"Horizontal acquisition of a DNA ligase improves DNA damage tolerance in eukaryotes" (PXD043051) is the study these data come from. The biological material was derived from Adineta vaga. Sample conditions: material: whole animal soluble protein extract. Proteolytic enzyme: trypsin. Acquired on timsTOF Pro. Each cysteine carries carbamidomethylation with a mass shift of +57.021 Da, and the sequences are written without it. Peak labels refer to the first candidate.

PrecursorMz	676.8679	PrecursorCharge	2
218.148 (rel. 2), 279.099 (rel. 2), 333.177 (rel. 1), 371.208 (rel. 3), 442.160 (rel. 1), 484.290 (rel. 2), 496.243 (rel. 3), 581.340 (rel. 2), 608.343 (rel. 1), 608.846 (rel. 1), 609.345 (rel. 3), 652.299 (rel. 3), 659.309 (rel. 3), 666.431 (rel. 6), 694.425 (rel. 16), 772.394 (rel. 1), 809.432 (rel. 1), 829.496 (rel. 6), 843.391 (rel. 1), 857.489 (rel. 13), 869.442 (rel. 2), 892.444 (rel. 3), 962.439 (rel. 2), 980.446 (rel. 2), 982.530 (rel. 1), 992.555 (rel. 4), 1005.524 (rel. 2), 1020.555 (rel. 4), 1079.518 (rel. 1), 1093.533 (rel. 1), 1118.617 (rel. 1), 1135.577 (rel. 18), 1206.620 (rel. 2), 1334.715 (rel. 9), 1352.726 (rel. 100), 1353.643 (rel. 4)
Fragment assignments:
ion	m/z
y2	218.15
y3	333.18
y4	496.24
y5	659.31
y6	772.39
y7	869.44
y8	982.53
b3	371.21
b4	484.29
b5	581.34
b6	694.43
b7	857.49
b8	1020.56
b9	1135.58
b10	1206.62
a6	666.43
a7	829.50
a8	992.56
prec	1352.73
internal YYD	442.16
internal PIYYD	652.30
Sequence: VRDLPIYYDAK, very strong, 99%
Intensity explained: 84%
Cleavages seen: 8 of 10
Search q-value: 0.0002
Residues whose order the peaks leave open: V1-D3